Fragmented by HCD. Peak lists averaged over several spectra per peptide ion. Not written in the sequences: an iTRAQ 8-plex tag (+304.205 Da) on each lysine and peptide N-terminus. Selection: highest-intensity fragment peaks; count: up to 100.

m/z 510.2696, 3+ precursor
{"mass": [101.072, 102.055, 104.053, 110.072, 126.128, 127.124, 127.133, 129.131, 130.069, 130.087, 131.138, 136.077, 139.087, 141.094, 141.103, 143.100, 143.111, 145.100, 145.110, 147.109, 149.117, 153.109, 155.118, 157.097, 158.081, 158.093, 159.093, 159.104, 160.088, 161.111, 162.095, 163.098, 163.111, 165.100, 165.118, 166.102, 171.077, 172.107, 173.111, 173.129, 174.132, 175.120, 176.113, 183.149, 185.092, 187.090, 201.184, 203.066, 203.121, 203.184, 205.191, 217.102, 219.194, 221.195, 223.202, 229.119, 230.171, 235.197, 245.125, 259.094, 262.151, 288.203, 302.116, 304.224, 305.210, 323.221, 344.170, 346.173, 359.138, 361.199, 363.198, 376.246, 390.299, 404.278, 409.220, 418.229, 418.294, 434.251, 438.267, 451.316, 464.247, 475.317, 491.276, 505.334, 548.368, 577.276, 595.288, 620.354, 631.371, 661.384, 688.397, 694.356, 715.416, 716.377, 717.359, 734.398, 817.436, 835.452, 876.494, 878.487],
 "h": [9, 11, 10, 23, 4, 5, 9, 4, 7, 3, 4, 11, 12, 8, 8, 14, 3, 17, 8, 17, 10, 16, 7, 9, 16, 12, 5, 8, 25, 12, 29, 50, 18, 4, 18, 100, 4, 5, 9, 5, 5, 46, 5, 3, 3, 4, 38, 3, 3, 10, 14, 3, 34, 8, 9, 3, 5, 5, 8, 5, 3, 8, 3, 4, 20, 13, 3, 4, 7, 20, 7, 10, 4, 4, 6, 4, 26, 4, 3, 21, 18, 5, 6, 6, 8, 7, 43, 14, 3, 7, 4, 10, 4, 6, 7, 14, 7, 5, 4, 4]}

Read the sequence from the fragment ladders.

Taking the precursor at m/z 510.2696 with its charge of 3+, we get a neutral mass of 1527.787 Da.

y series, C-terminal residue first, counted from water plus a proton (19.018):
y1 175.120: +156.102 = R
y2 262.151: +87.031 = S
y3 363.198: +101.047 = T
y4 464.247: +101.049 = T
y5 595.288: +131.041 = M
y6 694.356: +99.068 = V
From the last y ion up to MH+: 834.44 = an unread stretch

Start at 1.007 (a proton) and follow the b series from the N-terminus:
b1 418.294: +417.287 = L/I with the terminal +304.21
b2 505.334: +87.040 = S
b3 620.354: +115.020 = D
b4 734.398: +114.044 = N
b5 835.452: +101.054 = T

The assignment is ISDNTVMTTSR, and calculation gives its mass as 1527.787 Da. Telling L from I takes more than these masses.

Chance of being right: 0.99
Fragment annotation: 104.053 immonium M, 158.093 y1-NH3, 175.120 y1, 245.125 y2-NH3, 262.151 y2, 305.210 whole tag, 346.173 y3-NH3, 363.198 y3, 390.299 a1, 418.294 b1, 464.247 y4, 505.334 b2, 577.276 y5-H2O, 595.288 y5, 620.354 b3, 694.356 y6, 734.398 b4, 817.436 b5-H2O, 835.452 b5